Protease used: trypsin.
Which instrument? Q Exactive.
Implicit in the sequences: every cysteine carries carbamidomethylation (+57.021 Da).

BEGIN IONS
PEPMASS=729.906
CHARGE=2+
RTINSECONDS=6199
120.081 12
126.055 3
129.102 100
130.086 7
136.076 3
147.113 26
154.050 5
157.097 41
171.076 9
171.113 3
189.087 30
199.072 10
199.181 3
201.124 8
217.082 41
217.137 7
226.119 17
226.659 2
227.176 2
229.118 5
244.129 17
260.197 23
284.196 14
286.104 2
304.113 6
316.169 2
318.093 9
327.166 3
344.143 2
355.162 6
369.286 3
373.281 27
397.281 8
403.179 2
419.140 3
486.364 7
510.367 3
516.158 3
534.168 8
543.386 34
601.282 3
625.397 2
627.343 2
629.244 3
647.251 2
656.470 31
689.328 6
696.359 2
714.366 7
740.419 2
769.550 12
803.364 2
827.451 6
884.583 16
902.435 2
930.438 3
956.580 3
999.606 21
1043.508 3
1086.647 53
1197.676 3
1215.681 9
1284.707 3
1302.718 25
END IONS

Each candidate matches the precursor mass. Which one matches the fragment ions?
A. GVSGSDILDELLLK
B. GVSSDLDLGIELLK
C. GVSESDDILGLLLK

C, peptide GVSESDDILGLLLK.

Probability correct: 99%
Peak identities: a2 (129.102) | y1-NH3 (130.086) | y1 (147.113) | b2 (157.097) | int(LG) (171.113) | int(SE-CO) (189.087) | int(SE-H2O) (199.072) | int(IL-CO) (199.181) | int(DI-CO) (201.124) | int(SE) (217.082) | b3-H2O (226.119) | int(IL) (227.176) | int(DI) (229.118) | b3 (244.129) | y2 (260.197) | int(ILG) (284.196) | int(SES-H2O) (286.104) | int(SES) (304.113) | int(SDD) (318.093) | int(DDI) (344.143) | b4-H2O (355.162) | y3 (373.281) | int(ILGL) (397.281) | int(VSES) (403.179) | int(SESD) (419.140) | y4 (486.364) | y5 (543.386) | y6 (656.470) | y7 (769.550) | y8 (884.583) | y9 (999.606) | y10 (1086.647) | y11-H2O (1197.676) | y11 (1215.681) | y12-H2O (1284.707) | y12 (1302.718)